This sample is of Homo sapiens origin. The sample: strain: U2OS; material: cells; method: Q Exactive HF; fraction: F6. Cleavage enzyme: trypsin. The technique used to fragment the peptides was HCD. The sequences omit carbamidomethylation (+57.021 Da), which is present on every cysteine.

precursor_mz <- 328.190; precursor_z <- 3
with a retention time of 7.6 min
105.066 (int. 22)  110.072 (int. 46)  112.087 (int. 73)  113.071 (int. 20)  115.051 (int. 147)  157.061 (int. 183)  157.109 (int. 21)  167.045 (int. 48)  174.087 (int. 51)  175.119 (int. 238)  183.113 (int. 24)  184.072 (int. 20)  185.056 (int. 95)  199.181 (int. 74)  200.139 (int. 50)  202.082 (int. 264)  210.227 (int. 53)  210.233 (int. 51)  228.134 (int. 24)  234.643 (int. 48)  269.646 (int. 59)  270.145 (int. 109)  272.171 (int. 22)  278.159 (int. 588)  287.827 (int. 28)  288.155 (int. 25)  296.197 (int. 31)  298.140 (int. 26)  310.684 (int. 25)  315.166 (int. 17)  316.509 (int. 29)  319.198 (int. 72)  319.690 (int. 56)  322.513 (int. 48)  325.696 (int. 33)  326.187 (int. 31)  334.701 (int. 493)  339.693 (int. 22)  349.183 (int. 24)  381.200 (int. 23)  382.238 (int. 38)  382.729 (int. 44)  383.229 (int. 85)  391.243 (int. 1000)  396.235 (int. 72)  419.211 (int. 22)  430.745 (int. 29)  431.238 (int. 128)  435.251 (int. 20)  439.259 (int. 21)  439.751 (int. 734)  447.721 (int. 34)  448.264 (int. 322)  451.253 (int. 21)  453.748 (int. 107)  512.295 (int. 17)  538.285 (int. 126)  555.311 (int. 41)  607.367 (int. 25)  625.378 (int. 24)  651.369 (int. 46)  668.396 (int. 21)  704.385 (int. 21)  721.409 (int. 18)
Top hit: SNLLSHRR
ID confidence: 99%
Matched intensity: 74%
From protein: Zinc finger protein 497 (ZNF497, Q6ZNH5)
Precursor neutral mass: 981.548 Da
Stretches of unproven order: H6-R7
Assigned peaks: 110.072 is imm(H), 112.087 is imm(R-NH3), 157.109 is y(1)-H2O+, 174.087 is a(2)+, 175.119 is y(1)+, 184.072 is b(2)-H2O+, 185.056 is b(2)-NH3+, 200.139 is internal-NL-CO, 202.082 is b(2)+, 228.134 is internal-NL, 234.643 is y(3)++, 269.646 is y(4)-NH3++, 278.159 is y(4)++, 298.140 is b(3)-NH3+, 315.166 is b(3)+, 322.513 is p-NH3+++, 325.696 is y(5)-H2O++, 326.187 is y(5)-NH3++, 334.701 is y(5)++, 381.200 is internal-SHR, 382.238 is y(6)-H2O++, 382.729 is y(6)-NH3++, 391.243 is y(6)++, 439.259 is y(7)-H2O++, 439.751 is y(7)-NH3++, 448.264 is y(7)++, 451.253 is y(3)-NH3+, 538.285 is y(4)-NH3+, 555.311 is y(4)+, 651.369 is y(5)-NH3+, 668.396 is y(5)+